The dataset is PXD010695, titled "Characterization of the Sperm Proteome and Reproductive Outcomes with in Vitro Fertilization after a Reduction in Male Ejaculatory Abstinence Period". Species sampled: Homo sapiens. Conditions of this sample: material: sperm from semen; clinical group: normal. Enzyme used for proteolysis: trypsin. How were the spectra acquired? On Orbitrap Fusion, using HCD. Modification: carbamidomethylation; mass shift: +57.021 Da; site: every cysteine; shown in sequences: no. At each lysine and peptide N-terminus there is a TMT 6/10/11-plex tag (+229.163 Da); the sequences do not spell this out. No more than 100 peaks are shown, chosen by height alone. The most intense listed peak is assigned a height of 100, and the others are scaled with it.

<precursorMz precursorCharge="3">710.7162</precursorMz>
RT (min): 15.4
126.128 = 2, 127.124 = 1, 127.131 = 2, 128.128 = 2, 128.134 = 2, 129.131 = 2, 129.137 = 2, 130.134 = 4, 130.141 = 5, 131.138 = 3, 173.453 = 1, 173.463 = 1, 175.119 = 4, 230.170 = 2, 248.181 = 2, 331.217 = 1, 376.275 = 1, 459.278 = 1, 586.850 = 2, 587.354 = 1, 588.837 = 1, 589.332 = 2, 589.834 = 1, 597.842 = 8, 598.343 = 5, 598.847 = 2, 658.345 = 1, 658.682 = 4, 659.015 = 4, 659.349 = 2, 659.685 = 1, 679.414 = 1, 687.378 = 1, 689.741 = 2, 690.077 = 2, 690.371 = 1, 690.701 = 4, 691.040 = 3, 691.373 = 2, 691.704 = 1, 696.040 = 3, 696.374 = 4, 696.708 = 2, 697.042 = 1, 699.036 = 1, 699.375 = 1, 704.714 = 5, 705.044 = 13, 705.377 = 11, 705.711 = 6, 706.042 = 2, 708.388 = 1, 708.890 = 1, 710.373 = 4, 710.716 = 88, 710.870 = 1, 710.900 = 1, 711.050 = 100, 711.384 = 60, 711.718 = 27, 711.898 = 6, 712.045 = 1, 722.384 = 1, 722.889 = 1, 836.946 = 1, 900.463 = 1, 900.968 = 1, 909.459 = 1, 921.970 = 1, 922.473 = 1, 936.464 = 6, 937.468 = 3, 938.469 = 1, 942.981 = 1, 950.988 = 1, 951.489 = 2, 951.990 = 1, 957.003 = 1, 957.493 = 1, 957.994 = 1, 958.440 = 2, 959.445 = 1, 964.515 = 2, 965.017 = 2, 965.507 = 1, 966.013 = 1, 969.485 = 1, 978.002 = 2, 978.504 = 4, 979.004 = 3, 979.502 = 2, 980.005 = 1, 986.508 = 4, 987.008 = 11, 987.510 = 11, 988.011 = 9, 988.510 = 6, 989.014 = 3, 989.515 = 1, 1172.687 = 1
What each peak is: y1 (175.119), y7 (687.378), y9 (1172.687), y9^2 (586.850), y14^2 (900.463), b1 (331.217), b2 (459.278), b6 (958.440), b8^2 (722.384), b13^2 (921.970), b14^2 (978.504), prec-H2O^3 (704.714), prec-NH3^3 (705.044), prec^3 (710.716), tag ion (230.170), reporter ion (126.128), reporter ion (127.124), reporter ion (127.131), reporter ion (128.128), reporter ion (128.134), reporter ion (129.131), reporter ion (129.137), reporter ion (130.134), reporter ion (130.141), reporter ion (131.138), y9^2 iso1 (587.354), prec-NH3^3 iso1 (705.377), prec-NH3^3 iso2 (705.711), prec-NH3^3 iso3 (706.042), prec^3 iso1 (711.050), prec^3 iso2 (711.384), prec^3 iso3 (711.718), b8^2 iso1 (722.889), y14^2 iso1 (900.968), b13^2 iso1 (922.473), b6 iso1 (959.445), b14^2 iso1 (979.004), b14^2 iso2 (979.502), b14^2 iso3 (980.005)
Rank 1: TQAYQDQKPGTSGLR and a sodium ion in place of a proton (+21.982 Da), position not fixed by the fragments [strong]
Protein match: Phosphoglucomutase-1 (PGM1, P36871) | Residues: 9-23 | Taxon: Homo sapiens | Measured neutral mass: 2129.127 Da